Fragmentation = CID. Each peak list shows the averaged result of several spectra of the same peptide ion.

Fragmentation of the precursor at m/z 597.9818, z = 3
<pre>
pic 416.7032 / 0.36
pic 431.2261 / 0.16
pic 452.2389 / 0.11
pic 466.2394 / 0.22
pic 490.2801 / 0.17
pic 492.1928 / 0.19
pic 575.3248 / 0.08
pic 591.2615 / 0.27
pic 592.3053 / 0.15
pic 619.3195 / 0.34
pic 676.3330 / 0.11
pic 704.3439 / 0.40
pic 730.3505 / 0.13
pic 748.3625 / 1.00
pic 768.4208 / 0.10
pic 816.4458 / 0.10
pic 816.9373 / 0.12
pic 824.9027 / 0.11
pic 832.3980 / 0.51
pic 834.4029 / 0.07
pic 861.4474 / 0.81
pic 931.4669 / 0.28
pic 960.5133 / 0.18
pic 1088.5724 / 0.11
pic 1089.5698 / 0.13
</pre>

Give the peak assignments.
b7(2+) = 416.7032 | y7(2+) = 431.2261 | b8(2+) = 466.2394 | y4 = 490.2801 | b4 = 492.1928 | internal PHVLQ = 575.3248 | b5 = 591.2615 | precursor-NH3(3+) = 592.3053 | y5 = 619.3195 | b6 = 704.3439 | y6-H2O = 730.3505 | y6 = 748.3625 | y14(2+) = 816.4458 | y14(2+) M+1 = 816.9373 | b7 = 832.3980 | y7 = 861.4474 | b8 = 931.4669 | y8 = 960.5133 | y9 = 1088.5724 | y9 M+1 = 1089.5698

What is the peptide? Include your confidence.
C(+57.02)PPHVLQVIEEELTK
Certainty: 99%

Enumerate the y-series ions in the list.
y4, y5, y6, y7, y8, y9 and y14.

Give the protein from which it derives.
Lon protease homolog, mitochondrial (LON2, P93648), residues 362 to 376.

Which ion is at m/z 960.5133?
m/z: 960.5133 | Ion: y8 | Description: the last 8 residues (VIEEELTK), charge 1+